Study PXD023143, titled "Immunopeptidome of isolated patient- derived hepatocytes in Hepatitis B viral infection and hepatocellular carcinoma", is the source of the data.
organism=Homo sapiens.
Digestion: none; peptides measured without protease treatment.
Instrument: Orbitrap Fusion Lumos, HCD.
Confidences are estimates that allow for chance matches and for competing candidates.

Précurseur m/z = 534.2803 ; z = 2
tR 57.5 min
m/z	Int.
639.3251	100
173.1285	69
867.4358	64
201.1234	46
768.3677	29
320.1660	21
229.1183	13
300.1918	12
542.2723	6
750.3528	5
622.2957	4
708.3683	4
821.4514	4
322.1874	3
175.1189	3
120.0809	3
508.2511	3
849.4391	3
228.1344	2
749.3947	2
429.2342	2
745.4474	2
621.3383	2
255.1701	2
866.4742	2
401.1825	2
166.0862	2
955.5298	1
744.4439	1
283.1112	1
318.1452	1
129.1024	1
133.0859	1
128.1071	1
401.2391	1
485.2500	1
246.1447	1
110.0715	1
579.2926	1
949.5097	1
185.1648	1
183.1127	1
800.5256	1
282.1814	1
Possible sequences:
- SIVEPGYFR (prob. 99%)
Elemental formula: C50H74N12O14; Precursor mass error: +1.2 ppm; Protein match: 17-beta-hydroxysteroid dehydrogenase type 6 (HSD17B6, O14756); Protein positions: 202-210; Protein's organism: Homo sapiens; Order taken from the database: S1-I2
Peak assignments: 120.0809: immonium F | 173.1285: a_2 | 175.1189: y_1 | 183.1127: b_2-H2O | 201.1234: b_2 | 229.1183: internal-VE | 282.1814: b_3-H2O | 300.1918: b_3 | 318.1452: internal-PGY | 320.1660: y_5(2+) | 322.1874: y_2 | 401.2391: a_4 | 429.2342: b_4 | 485.2500: y_3 | 542.2723: y_4 | 622.2957: y_5-NH3 | 639.3251: y_5 | 750.3528: y_6-H2O | 768.3677: y_6 | 867.4358: y_7